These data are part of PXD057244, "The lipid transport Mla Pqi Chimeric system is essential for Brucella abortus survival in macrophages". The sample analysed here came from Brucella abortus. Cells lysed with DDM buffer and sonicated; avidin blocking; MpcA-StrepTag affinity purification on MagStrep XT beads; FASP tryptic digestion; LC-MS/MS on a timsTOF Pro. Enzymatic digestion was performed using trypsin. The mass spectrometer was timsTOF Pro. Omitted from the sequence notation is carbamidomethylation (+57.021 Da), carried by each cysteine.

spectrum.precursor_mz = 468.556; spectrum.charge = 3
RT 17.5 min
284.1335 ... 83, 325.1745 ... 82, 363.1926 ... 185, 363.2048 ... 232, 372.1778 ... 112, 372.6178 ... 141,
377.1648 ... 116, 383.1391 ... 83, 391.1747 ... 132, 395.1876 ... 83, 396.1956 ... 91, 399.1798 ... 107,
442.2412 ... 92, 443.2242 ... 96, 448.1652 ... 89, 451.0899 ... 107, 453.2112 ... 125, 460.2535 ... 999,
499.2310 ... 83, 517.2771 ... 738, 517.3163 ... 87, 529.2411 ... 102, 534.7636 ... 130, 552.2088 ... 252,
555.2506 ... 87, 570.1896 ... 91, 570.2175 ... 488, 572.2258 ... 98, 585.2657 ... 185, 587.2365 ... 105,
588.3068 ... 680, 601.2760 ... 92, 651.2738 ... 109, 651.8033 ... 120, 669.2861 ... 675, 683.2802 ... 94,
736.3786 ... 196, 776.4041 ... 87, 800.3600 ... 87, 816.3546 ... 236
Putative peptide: TSEHDVFAGPSTR
Chance of being right: 99%
Modified residues: none | Calculated monoisotopic mass: 1402.6477 Da | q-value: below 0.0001 | From protein: Electron transfer flavoprotein-ubiquinone oxidoreductase (BruAb1_0640, Q57EB9) | Taxon: Brucella abortus | Observed mass: 1402.646 Da | Order not shown by the fragments: S2-D5, S11-R13
Fragment assignments:
mz,ion
363.19,y3
460.25,y4
517.28,y5
588.31,y6
651.80,y12++
570.22,b5
669.29,b6
816.35,b7
442.24,y4-H2O
443.22,y4-NH3
534.76,y10-H2O++
552.21,b5-H2O
651.27,b6-H2O
499.23,internal HDVF